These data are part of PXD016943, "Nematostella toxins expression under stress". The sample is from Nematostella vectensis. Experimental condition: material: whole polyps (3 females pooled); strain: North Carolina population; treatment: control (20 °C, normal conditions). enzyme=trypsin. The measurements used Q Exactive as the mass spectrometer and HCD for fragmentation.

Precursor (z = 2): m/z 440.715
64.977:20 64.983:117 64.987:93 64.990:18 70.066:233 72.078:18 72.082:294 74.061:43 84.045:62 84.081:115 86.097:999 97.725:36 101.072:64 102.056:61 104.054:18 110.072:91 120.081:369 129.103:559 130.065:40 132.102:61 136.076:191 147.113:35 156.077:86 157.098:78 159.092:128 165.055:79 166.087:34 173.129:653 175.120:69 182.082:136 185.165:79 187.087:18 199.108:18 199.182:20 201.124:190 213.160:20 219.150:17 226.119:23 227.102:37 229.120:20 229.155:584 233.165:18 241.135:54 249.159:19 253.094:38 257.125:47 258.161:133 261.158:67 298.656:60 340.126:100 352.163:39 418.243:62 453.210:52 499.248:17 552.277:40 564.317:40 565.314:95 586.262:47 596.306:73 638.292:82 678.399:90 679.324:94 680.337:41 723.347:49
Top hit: LSDHVFY
Chance of being right: 45%
Neutral mass: 879.415 Da
Annotated peaks:
y1: 182.082
b2: 201.124
b4: 453.210
b5: 552.277
a2: 173.129
internal DH: 253.094
internal SDH: 340.126
internal DHV: 352.163
immonium V: 72.082
immonium L/I: 86.097
immonium H: 110.072
immonium F: 120.081
immonium Y: 136.076